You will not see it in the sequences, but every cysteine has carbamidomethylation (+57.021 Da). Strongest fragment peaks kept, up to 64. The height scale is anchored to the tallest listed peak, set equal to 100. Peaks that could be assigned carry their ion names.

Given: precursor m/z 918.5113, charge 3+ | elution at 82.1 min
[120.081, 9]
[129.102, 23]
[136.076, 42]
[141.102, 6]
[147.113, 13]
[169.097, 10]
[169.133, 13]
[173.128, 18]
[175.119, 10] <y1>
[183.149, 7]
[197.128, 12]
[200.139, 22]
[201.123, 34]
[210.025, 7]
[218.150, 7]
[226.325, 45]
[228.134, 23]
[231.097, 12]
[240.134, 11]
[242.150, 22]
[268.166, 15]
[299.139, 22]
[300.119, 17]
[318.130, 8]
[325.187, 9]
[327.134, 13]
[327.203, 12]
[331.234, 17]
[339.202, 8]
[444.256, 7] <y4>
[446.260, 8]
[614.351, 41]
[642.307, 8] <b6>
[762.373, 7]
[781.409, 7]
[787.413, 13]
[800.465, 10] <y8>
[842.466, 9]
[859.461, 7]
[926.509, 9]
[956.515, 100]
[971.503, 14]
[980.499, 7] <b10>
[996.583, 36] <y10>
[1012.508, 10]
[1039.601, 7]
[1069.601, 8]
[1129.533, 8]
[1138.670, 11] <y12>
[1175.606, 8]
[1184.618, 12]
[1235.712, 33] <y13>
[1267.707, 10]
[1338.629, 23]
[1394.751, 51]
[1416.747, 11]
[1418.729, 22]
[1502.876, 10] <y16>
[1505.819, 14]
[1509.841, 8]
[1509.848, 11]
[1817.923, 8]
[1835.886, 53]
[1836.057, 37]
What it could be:
1. LAQEEAPGLALSAPVAPAAPVATLAPATR | fairly high
Modified residues: none; Calculated mass: 2752.5123 Da; Share of listed intensity explained: 12%; Backbone bonds with an ion: 9 of 28; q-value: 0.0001; Protein match: Calmodulin regulated spectrin-associated protein family, member 3 (Camsap3, A0A8I6AHT4); Location: 965-993
Looks chimeric with: NLVNKEVLHMLVDLAK (2+), giving y1 at 147.113; y2 at 218.150; b2 at 228.134; b3 at 327.203; y3 at 331.234; y4 at 446.260; y8 at 926.509; y9 at 1039.601; y11 at 1267.707; b13 at 1505.819; y13 at 1509.848

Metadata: The sample under study is from Rattus norvegicus. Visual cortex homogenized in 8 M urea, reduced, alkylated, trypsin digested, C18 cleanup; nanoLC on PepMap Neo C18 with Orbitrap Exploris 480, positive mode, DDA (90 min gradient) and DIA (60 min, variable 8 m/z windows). Proteins were cut into peptides with trypsin. Mass spectrometer: Orbitrap Exploris 480.